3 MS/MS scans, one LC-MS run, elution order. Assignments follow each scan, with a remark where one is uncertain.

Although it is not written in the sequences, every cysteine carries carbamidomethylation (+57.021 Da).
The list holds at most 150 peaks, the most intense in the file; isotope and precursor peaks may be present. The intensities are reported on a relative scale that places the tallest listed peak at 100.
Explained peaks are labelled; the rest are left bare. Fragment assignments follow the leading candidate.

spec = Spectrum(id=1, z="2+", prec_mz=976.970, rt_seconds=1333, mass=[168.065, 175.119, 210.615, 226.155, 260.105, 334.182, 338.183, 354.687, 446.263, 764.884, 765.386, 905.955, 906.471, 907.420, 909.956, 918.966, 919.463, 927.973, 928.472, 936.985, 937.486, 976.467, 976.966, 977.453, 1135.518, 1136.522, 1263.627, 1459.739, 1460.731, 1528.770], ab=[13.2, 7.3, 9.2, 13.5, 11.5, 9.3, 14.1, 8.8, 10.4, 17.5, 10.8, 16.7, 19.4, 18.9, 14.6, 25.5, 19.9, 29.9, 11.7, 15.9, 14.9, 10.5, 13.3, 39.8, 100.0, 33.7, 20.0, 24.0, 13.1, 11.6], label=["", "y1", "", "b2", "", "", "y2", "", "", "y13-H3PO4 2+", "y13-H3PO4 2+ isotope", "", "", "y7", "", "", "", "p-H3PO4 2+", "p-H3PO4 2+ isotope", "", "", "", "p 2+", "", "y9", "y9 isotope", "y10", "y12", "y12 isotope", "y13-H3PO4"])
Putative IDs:
  KPTS[Phospho]PVKPMPQNTEYR	98%
PTMs: phosphorylation on S4 | Calculated monoisotopic mass: 1951.9227 Da

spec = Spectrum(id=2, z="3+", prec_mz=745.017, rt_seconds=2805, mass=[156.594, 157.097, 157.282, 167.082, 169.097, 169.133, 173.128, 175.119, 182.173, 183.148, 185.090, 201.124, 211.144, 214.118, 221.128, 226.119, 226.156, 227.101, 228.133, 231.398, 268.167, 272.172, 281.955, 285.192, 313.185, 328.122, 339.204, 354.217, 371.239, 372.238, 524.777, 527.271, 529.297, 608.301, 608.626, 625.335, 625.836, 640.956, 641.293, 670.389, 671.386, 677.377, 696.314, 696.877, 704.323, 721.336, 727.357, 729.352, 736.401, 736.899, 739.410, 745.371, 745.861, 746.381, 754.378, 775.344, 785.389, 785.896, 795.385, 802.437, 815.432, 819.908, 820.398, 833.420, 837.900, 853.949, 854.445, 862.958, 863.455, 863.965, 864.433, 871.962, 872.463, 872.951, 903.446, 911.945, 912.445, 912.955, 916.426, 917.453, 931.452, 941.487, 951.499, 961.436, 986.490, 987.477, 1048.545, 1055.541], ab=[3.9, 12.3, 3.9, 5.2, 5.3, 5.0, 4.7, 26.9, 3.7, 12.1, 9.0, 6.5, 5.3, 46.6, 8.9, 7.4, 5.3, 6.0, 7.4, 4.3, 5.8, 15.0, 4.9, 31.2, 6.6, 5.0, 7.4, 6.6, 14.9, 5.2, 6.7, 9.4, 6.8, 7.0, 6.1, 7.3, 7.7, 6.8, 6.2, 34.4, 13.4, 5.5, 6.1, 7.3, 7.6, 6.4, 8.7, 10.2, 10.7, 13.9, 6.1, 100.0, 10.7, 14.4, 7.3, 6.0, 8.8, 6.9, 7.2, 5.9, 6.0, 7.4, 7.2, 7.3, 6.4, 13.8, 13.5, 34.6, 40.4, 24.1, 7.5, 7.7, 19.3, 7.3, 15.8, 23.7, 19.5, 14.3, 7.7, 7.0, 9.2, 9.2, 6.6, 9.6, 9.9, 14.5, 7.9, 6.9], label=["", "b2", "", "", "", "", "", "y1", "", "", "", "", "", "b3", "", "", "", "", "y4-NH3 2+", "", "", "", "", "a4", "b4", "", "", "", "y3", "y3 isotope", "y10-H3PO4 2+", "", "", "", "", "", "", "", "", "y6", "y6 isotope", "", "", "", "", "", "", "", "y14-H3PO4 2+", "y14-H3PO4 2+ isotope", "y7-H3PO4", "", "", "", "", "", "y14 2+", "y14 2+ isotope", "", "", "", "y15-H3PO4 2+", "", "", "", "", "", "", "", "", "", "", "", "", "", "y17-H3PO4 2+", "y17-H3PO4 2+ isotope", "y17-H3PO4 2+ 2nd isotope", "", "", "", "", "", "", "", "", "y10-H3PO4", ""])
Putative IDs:
  GVGVPSS[Phospho]PVRAPPDS[Phospho]PTTPVR	95%
PTMs: phosphorylation on S7 and phosphorylation on S15 | Calculated monoisotopic mass: 2232.0341 Da

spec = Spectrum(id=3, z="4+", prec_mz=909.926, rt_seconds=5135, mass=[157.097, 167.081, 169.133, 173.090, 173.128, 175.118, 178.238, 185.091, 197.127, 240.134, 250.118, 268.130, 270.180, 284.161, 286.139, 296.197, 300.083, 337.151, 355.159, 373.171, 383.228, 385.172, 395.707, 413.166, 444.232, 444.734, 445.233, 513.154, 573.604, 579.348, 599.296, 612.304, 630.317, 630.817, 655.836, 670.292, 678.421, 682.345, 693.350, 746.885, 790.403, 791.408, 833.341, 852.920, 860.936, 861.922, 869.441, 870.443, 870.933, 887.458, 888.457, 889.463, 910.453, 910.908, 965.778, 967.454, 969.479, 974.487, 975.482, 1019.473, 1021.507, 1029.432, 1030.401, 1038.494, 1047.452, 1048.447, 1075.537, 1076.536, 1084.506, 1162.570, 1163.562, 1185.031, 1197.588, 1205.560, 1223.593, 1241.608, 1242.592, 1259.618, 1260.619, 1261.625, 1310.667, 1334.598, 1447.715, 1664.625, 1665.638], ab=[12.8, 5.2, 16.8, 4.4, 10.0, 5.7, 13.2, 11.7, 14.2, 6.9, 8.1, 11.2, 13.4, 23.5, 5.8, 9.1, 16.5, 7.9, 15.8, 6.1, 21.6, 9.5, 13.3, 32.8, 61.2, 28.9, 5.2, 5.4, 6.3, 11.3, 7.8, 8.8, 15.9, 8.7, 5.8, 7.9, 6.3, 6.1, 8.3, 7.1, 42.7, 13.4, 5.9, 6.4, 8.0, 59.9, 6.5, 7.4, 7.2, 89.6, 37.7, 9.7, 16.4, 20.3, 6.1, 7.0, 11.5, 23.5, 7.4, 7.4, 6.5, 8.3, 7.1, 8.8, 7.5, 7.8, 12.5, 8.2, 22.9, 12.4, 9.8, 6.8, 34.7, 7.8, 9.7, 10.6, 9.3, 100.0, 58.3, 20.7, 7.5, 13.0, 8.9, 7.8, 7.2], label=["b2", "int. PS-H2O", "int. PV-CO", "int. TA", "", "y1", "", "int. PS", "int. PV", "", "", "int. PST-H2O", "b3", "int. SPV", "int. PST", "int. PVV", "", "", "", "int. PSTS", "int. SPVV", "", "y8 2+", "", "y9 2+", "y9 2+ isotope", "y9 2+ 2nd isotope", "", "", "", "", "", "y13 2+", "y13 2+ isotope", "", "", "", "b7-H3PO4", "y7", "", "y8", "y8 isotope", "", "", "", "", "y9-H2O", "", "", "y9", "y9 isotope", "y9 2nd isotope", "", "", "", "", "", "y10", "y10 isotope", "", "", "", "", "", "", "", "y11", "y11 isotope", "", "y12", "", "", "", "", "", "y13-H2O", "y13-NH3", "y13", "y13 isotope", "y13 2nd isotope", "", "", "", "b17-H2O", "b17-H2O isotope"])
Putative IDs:
  VGLVEDS[Phospho]PSTAGDGDDSPVVSLTVPSTSPPSSSGLSR	55%
  VGLVEDSPSTAGDGDDS[Phospho]PVVSLTVPSTSPPSSSGLSR	15%
  VGLVEDSPSTAGDGDDSPVVS[Phospho]LTVPSTSPPSSSGLSR	10%
  VGLVEDSPS[Phospho]TAGDGDDSPVVSLTVPSTSPPSSSGLSR	5%

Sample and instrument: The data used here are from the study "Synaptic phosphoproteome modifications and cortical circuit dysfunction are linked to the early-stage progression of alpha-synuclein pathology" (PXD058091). The origin of the sample is Mus musculus. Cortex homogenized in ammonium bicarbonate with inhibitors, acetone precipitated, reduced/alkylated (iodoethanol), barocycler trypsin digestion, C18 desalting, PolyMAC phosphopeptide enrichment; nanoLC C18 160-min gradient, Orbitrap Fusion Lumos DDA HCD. Sample conditions: strain: C57; material: sensorimotor cortex homogenate; treatment: alpha-synuclein preformed fibrils; time: 3 months post-injection; extract: phosphopeptide enrichment (PolyMAC). Digestion protease: trypsin. Fragmentation: HCD; instrument: Orbitrap Fusion Lumos.